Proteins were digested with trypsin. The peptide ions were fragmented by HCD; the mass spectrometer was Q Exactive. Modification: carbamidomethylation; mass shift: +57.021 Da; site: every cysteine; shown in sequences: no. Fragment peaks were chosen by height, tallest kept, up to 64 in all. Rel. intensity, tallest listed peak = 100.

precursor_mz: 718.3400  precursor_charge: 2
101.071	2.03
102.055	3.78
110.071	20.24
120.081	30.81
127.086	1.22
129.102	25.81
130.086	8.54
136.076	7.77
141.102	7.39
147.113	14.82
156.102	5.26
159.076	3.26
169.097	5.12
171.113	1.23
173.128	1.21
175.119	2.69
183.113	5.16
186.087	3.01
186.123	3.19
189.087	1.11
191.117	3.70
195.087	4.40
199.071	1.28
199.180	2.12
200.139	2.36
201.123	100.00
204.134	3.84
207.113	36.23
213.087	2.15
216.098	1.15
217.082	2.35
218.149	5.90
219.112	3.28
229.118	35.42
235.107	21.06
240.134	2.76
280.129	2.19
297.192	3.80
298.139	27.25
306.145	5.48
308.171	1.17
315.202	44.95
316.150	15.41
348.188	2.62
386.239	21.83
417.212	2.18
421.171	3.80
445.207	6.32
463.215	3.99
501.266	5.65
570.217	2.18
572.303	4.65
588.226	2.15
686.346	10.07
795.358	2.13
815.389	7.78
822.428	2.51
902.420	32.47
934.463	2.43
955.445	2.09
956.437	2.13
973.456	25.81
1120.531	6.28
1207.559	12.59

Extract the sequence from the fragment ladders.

Taking the precursor at m/z 718.3400 with its charge of 2+, we get a neutral mass of 1434.665 Da.

With water plus a proton (19.018) as the starting point, the y ladder from the C-terminus reads:
y1 147.113: +128.095 = K
y2 218.149: +71.036 = A
y3 315.202: +97.053 = P
y4 386.239: +71.037 = A
y5 501.266: +115.027 = D
y6 572.303: +71.037 = A
y7 686.346: +114.043 = N
y8 815.389: +129.043 = E
y9 902.420: +87.031 = S
y10 973.456: +71.036 = A
y11 1120.531: +147.075 = F
y12 1207.559: +87.028 = S
Difference between MH+ and the last y ion: 228.11 = a gap, perhaps D + L/I, or E + V

For the b series, read from the N-terminus and start from a proton (1.007):
b2 229.118: +228.111 = a gap, perhaps D + L/I, or E + V, or M + P
b3 316.150: +87.032 = S
b4 463.215: +147.065 = F

Partial sequence: <gap 228.111>SFASENADAPAK.

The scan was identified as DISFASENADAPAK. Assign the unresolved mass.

228.111: DI, 228.111 by calculation
The whole peptide comes to 1434.663 Da, against 1434.665 measured.

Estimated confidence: 99%
Annotated peaks: 201.12 a2, 315.20 y3, 207.11 int SF-CO, 229.12 b2, 902.42 y9, 120.08 immonium F, 298.14 b3-H2O, 129.10 y1-H2O, 973.46 y10, 386.24 y4, 235.11 int SF, 316.15 b3, 147.11 y1, 1207.56 y12, 686.35 y7, 130.09 y1-NH3, 815.39 y8, 141.10 int AP-CO, 445.21 b4-H2O, 1120.53 y11, 218.15 y2, 501.27 y5, 306.15 int SFA, 169.10 int AP, 572.30 y6, 463.22 b4, 297.19 y3-H2O, 102.06 immonium E, 191.12 int FA-CO, 219.11 int FA, 159.08 int AS, 186.09 int NA, 240.13 int APA, 200.14 y2-H2O, 217.08 int SE, 956.44 y10-NH3, 955.45 y10-H2O, 199.07 int SE-H2O, 189.09 int SE-CO